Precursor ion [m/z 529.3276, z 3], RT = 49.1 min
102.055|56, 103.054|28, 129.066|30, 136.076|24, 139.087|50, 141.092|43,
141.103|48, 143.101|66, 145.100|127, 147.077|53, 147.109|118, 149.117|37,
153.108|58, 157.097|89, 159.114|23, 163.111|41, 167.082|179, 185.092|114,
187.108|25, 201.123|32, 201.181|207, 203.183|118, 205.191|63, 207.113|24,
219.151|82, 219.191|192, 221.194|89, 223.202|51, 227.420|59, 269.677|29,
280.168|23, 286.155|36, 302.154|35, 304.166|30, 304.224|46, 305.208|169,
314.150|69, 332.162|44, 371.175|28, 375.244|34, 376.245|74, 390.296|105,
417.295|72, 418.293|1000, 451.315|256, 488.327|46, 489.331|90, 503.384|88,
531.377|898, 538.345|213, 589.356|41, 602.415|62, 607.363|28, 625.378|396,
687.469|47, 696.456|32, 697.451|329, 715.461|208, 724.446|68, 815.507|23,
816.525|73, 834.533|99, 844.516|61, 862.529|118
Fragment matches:
- y1 +K(itraq8), 451.315
- y2 +S, 538.345
- y2 2+, 269.677
- y3 +S, 625.378
- y4 +V, 724.446
- b1 +(itraq8)-L, 418.293
- b2 +L, 531.377
- b4 +PS, 715.461
- b5 +F, 862.529
- y3-H2O, 607.363
- b4-H2O, 697.451
- b5-H2O, 844.516
- a1, 390.296
- a2, 503.384
- a4, 687.469
- a5, 834.533
- internal-PS-CO, 157.097
- internal-VS-CO, 159.114
- internal-PS-H2O, 167.082
- internal-PS, 185.092
- internal-VS, 187.108
Best match: (itraq8)-LLPSFVSSK(itraq8) (prob. 0.99)
Elemental formula: C60[13C]14H124N16[15N]2O19
Precursor error: -5.7 ppm
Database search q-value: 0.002
Precursor neutral mass: 1584.961 Da

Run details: The sample under study is from Capra hircus. Sample conditions: strain: Anhui white goat; material: ovary; itraq mix: prepubertal and pubertal ovaries. For digestion, trypsin was used. Spectra from Q Exactive HF.